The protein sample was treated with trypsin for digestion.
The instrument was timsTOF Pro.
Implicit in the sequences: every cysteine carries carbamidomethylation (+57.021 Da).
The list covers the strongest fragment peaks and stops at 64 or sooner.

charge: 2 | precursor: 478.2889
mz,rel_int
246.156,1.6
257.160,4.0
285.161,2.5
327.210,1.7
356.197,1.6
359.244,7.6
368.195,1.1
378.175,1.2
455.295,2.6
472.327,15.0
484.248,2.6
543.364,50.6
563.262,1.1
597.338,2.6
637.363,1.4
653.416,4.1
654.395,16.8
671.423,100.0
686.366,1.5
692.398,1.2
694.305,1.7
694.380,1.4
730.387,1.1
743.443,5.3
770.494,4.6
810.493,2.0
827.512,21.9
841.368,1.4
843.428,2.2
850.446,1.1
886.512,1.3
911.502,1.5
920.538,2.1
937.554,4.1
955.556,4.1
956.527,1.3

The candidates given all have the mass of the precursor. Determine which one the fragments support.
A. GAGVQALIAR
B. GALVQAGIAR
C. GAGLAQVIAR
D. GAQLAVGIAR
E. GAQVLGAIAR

Which one? A, GAGVQALIAR. b and y ions matched in the spectrum: 10 for A, 4 for B, 5 for C, 4 for D and 5 for E.

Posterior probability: 99%
Fragment annotation: 671.42 is y(6); 543.36 is y(5); 827.51 is y(8); 654.40 is y(6)-NH3; 472.33 is y(4); 359.24 is y(3); 770.49 is y(7); 257.16 is a(4); 484.25 is b(6); 455.30 is y(4)-NH3; 597.34 is b(7); 285.16 is b(4); 810.49 is y(8)-NH3; 356.20 is int(AGVQ); 246.16 is y(2)